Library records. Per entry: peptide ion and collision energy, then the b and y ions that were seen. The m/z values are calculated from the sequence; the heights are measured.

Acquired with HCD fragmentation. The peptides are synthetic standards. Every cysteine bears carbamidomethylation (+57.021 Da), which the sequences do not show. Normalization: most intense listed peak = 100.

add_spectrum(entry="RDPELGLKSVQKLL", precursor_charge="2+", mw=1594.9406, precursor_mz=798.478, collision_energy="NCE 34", mz=[245.186, 272.135, 373.281, 498.231, 498.777, 501.340, 548.311, 611.315, 612.341, 668.336, 676.388, 732.930, 781.420, 909.515, 996.547, 1095.616, 1223.674, 1324.820], ab=[4.2, 100.0, 29.3, 24.5, 18.6, 4.6, 9.7, 23.5, 17.6, 21.1, 85.1, 96.2, 62.9, 43.3, 15.2, 29.7, 32.0, 18.8], annotation=["y2", "b2", "y3", "b4", "b9(2+)", "y4", "b10(2+)", "b5", "b11(2+)", "b6", "b12(2+)", "b13(2+)", "b7", "b8", "b9", "b10", "b11", "y12"])

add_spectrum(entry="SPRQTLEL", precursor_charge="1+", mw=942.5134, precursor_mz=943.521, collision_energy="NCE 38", mz=[185.092, 341.193, 469.252, 570.299, 603.335, 683.383, 759.436, 812.426, 856.489], ab=[24.7, 100.0, 9.1, 12.3, 11.0, 15.5, 24.3, 45.3, 18.7], annotation=["b2", "b3", "b4", "b5", "y5", "b6", "y6", "b7", "y7"])

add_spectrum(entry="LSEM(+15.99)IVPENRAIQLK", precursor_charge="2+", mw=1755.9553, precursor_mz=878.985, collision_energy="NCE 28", mz=[147.113, 201.123, 260.197, 330.166, 388.255, 477.201, 534.812, 590.285, 689.354, 714.406, 749.390, 778.927, 805.932, 822.443, 842.521, 1068.616, 1167.684, 1185.593, 1256.630, 1280.769, 1369.714, 1497.773, 1610.857], ab=[3.4, 2.4, 7.5, 3.3, 6.7, 20.2, 2.9, 13.9, 16.4, 8.9, 6.5, 7.4, 5.2, 6.1, 4.6, 100.0, 21.1, 1.9, 1.7, 7.9, 7.1, 4.9, 3.3], annotation=["y1", "b2", "y2", "b3", "y3", "b4", "y9(2+)", "b5", "b6", "y12(2+)", "b13(2+)", "y13(2+)", "b14(2+)", "y14(2+)", "y7", "y9", "y10", "b10", "b11", "y11", "b12", "b13", "b14"])

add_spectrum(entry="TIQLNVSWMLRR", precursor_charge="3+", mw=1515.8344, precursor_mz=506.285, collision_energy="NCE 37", mz=[175.119, 215.139, 381.216, 424.732, 474.266, 531.287, 575.345, 587.829, 651.859, 708.401, 761.424, 848.456], ab=[41.5, 16.7, 2.6, 8.6, 9.4, 24.9, 2.6, 40.8, 100.0, 8.7, 2.4, 7.3], annotation=["y1", "b2", "y5(2+)", "y6(2+)", "y7(2+)", "y8(2+)", "y4", "y9(2+)", "y10(2+)", "y11(2+)", "y5", "y6"])

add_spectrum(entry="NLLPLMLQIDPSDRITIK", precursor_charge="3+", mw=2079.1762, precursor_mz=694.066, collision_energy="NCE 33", mz=[147.113, 228.134, 260.197, 341.218, 361.245, 438.271, 465.274, 579.330, 630.430, 643.359, 682.396, 699.901, 765.421, 821.963, 870.490, 927.032, 929.541, 1044.568, 1157.652, 1285.711, 1398.795, 1529.836], ab=[10.4, 65.4, 7.2, 59.9, 5.1, 1.1, 19.3, 1.4, 12.4, 5.9, 4.1, 15.3, 25.0, 10.5, 100.0, 19.0, 95.1, 27.8, 22.3, 17.3, 10.5, 3.9], annotation=["y1", "b2", "y2", "b3", "y3", "b4", "y8(2+)", "y10(2+)", "y5", "y11(2+)", "b6", "y12(2+)", "y13(2+)", "y14(2+)", "y15(2+)", "y16(2+)", "y8", "y9", "y10", "y11", "y12", "y13"])

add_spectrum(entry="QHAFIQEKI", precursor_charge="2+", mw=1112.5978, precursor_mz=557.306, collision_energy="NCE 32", mz=[132.102, 260.197, 266.125, 299.161, 337.162, 389.239, 484.230, 491.759, 493.277, 517.298, 597.314, 630.382, 725.373, 777.451, 848.488, 854.416, 985.547], ab=[16.0, 100.0, 46.9, 2.7, 34.2, 34.8, 21.6, 39.2, 39.2, 43.5, 43.1, 41.3, 13.5, 49.2, 92.2, 20.0, 5.3], annotation=["y1", "y2", "b2", "b5(2+)", "b3", "y3", "b4", "b8(2+)", "y8(2+)", "y4", "b5", "y5", "b6", "y6", "y7", "b7", "y8"])

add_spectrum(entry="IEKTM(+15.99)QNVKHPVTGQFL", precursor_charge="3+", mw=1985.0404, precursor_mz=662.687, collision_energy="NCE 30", mz=[132.102, 243.134, 279.170, 371.229, 431.210, 472.277, 563.324, 565.298, 613.322, 619.312, 661.848, 684.375, 711.382, 747.371, 757.893, 761.419, 761.906, 790.417, 808.417, 854.446, 861.413, 872.464, 898.478, 927.980, 936.985, 960.482, 1088.577, 1225.636], ab=[38.5, 16.7, 69.6, 4.0, 1.1, 5.4, 1.5, 2.2, 10.7, 10.3, 3.9, 1.7, 25.8, 2.2, 2.1, 5.1, 6.2, 20.6, 7.2, 100.0, 1.9, 8.3, 3.0, 26.4, 4.6, 4.4, 2.7, 1.5], annotation=["y1", "b2", "y2", "b3", "b7(2+)", "b4", "y10(2+)", "y5", "b10(2+)", "b5", "b11(2+)", "y12(2+)", "b12(2+)", "b6", "y13(2+)", "y7", "b13(2+)", "b14(2+)", "y14(2+)", "b15(2+)", "b7", "y15(2+)", "y8", "b16(2+)", "y16(2+)", "b8", "b9", "b10"])

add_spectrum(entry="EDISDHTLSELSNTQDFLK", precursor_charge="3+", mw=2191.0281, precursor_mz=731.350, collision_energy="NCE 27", mz=[147.113, 245.077, 260.197, 358.161, 407.265, 522.292, 564.246, 641.320, 650.351, 751.398, 771.850, 865.441, 874.429, 893.392, 917.945, 952.473, 974.487, 1065.557, 1127.485, 1194.600, 1240.569], ab=[30.0, 20.4, 8.3, 8.0, 10.5, 9.7, 11.2, 8.3, 29.8, 40.5, 7.1, 56.9, 7.7, 31.5, 19.7, 100.0, 14.5, 22.3, 42.2, 9.0, 12.5], annotation=["y1", "b2", "y2", "b3", "y3", "y4", "b10(2+)", "y11(2+)", "y5", "y6", "b14(2+)", "y7", "y15(2+)", "b16(2+)", "y16(2+)", "y8", "y17(2+)", "y9", "b10", "y10", "b11"])

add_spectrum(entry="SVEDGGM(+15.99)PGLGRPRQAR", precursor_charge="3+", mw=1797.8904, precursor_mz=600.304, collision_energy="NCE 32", mz=[175.119, 187.108, 314.188, 316.150, 420.749, 431.177, 505.802, 554.328, 627.369, 656.357, 684.867, 742.381, 777.378, 806.902, 812.897, 856.436], ab=[10.2, 81.2, 6.3, 8.2, 4.3, 3.8, 2.5, 50.9, 2.4, 10.5, 50.2, 58.0, 6.9, 100.0, 2.5, 2.2], annotation=["y1", "b2", "y5(2+)", "b3", "y7(2+)", "b4", "y9(2+)", "y10(2+)", "y5", "y12(2+)", "y13(2+)", "y14(2+)", "b15(2+)", "y15(2+)", "b16(2+)", "y16(2+)"])

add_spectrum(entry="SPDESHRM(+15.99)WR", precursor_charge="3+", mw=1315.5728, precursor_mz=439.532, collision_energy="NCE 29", mz=[175.119, 185.092, 300.119, 332.671, 401.200, 405.180, 444.716, 509.238, 566.751, 571.738, 615.278], ab=[3.7, 10.6, 4.0, 1.4, 3.3, 2.6, 13.7, 33.2, 100.0, 3.3, 36.8], annotation=["y1", "b2", "b3", "y4(2+)", "y5(2+)", "b7(2+)", "y6(2+)", "y7(2+)", "y8(2+)", "b9(2+)", "y9(2+)"])